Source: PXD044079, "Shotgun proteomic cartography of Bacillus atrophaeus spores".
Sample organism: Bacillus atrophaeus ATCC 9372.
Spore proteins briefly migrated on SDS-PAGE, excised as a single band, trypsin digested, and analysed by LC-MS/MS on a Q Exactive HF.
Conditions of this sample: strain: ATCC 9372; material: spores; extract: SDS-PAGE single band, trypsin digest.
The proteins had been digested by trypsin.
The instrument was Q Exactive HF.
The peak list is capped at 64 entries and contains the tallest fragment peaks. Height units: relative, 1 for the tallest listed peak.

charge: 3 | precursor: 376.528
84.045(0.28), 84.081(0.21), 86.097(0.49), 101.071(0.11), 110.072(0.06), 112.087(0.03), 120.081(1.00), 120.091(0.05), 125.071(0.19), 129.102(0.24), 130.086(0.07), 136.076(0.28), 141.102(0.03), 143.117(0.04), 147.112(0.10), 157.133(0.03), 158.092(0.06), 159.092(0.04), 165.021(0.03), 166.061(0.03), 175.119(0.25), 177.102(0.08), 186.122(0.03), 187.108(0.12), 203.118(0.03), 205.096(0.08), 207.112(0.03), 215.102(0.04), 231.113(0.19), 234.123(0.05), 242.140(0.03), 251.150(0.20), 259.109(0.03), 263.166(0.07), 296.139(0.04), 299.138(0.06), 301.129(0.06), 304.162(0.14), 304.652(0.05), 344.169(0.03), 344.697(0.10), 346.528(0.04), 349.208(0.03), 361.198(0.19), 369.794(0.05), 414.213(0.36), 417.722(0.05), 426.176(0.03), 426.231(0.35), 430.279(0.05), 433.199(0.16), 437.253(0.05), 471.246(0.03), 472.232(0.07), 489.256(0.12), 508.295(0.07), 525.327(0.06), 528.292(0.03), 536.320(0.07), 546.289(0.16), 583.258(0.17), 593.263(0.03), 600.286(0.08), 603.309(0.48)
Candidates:
- IHYPQQWR: probable
Modifications: none
Calculated monoisotopic mass: 1126.5672 Da
Bond coverage: 5 of 7
Species: Bacillus atrophaeus
Measured neutral mass: 1126.562 Da
Residues the ladder does not order: I1-H2, P4-Q5
Fragment matches: {"86.097": "imm L/I", "414.213": "b3", "136.076": "imm Y", "84.045": "imm Q-NH3", "175.119": "y1", "251.150": "b2", "361.198": "y2", "489.256": "y3", "101.071": "imm Q", "600.286": "y4-NH3", "472.232": "y3-NH3", "158.092": "y1-NH3", "110.072": "imm H", "159.092": "imm W", "344.169": "y2-NH3", "471.246": "y3-H2O", "112.087": "imm R-NH3"}